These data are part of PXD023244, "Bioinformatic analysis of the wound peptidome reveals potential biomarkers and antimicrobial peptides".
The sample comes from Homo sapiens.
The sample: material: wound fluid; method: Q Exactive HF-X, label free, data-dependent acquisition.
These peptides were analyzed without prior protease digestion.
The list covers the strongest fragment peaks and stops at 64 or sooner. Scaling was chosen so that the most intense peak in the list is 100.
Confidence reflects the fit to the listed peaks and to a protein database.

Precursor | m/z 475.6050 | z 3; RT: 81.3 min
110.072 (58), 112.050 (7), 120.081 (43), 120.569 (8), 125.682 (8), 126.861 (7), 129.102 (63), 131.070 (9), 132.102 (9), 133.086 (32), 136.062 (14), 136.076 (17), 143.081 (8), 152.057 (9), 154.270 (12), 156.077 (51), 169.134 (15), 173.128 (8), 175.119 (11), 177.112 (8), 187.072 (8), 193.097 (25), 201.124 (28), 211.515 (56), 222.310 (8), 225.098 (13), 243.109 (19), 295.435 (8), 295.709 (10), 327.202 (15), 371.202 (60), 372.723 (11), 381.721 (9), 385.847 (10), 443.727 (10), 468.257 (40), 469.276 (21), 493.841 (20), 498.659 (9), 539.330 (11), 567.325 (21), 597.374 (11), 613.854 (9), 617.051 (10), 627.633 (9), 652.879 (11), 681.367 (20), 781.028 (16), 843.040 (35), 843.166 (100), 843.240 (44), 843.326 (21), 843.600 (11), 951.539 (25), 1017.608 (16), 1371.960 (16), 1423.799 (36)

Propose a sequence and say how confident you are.
RVDPVNFKLLSH
Chance of being right: 0.99

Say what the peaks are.
m/z 110.072: imm(H)
m/z 120.081: b2-NH3++
m/z 156.077: y1
m/z 225.098: y2-H2O
m/z 243.109: y2
m/z 371.202: b3
m/z 372.723: y6++
m/z 468.257: b4
m/z 469.276: y4
m/z 539.330: a5
m/z 567.325: b5
m/z 597.374: y5
m/z 681.367: b6

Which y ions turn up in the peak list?
y1, y2, y4, y5 and y6.

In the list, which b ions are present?
b3, b4, b5 and b6.